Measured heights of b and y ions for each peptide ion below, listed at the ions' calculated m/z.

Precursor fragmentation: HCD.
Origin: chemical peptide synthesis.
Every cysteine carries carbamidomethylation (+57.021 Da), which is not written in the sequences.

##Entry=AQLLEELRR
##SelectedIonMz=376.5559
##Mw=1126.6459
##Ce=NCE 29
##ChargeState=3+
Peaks
166.114=1% (y2++)
175.119=12% (y1)
200.103=16% (b2)
222.656=9% (y3++)
287.177=8% (y4++)
313.187=1% (b3)
331.220=1% (y2)
351.698=10% (y5++)
408.240=37% (y6++)
444.304=2% (y3)
464.782=100% (y7++)
528.812=9% (y8++)
573.347=2% (y4)
702.389=3% (y5)
815.473=1% (y6)
//

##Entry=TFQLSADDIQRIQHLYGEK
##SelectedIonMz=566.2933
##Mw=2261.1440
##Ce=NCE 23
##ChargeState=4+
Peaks
147.113=3% (y1)
249.123=63% (b2)
377.182=26% (b3)
462.261=7% (y11+++)
490.266=8% (b4)
496.240=3% (y4)
500.604=5% (y12+++)
538.946=4% (y13+++)
562.625=15% (y14+++)
577.298=2% (b5)
591.636=84% (y15+++)
609.324=4% (y5)
629.330=100% (y16+++)
636.346=7% (y10++)
648.335=2% (b6)
672.017=94% (y17+++)
692.888=7% (y11++)
694.862=2% (b12++)
706.020=2% (b18+++)
721.039=5% (y18+++)
746.383=4% (y6)
750.402=10% (y12++)
763.362=2% (b7)
807.915=12% (y13++)
843.434=16% (y14++)
886.950=39% (y15++)
943.492=6% (y16++)
//

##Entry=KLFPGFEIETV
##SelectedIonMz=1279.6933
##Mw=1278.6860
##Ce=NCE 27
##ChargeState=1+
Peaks
543.329=6% (b5)
690.397=15% (b6)
819.440=26% (b7)
891.446=100% (y8)
932.524=36% (b8)
1038.514=36% (y9)
1061.567=34% (b9)
1162.614=25% (b10)
//